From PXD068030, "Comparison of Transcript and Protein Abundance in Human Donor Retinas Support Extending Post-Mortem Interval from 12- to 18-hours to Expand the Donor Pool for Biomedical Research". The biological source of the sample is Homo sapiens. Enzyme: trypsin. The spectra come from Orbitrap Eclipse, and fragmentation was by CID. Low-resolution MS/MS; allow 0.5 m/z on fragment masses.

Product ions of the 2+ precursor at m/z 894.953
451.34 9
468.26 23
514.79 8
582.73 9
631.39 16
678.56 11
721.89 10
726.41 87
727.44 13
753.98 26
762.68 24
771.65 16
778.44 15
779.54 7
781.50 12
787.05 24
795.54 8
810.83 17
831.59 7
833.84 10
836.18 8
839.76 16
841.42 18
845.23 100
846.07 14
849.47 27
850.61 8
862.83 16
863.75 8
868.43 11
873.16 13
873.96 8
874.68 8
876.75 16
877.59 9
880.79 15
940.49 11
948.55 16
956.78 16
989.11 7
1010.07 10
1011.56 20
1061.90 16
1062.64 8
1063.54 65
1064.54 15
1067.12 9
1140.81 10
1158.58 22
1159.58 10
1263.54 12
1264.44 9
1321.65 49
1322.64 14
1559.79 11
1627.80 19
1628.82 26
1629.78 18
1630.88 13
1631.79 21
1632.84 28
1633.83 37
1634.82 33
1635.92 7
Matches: {"(tmtpro)-YYFAVDTMYVGR": "99%"}
Modified residues: a TMTpro tag on the N-terminus
Formula: C78[13C]7H122N16[15N]2O22S
Share of listed intensity explained: 38%
Backbone bonds with an ion: 6 of 11
Source protein: Protein YIF1B (YIF1B, Q5BJH7)
Location: 111-122
Measured neutral mass: 1787.891 Da
Interpreted peaks: 726.41 y6+, 841.42 y7+, 940.49 y8+, 1011.56 y9+, 1158.58 y10+, 1321.65 y11+, 468.26 b1+, 631.39 b2+, 778.44 b3+, 849.47 b4+, 948.55 b5+, 1063.54 b6+, 831.59 b4-H2O+, 727.44 y6+ isotope, 779.54 b3+ isotope, 850.61 b4+ isotope, 1064.54 b6+ isotope, 1159.58 y10+ isotope, 1322.64 y11+ isotope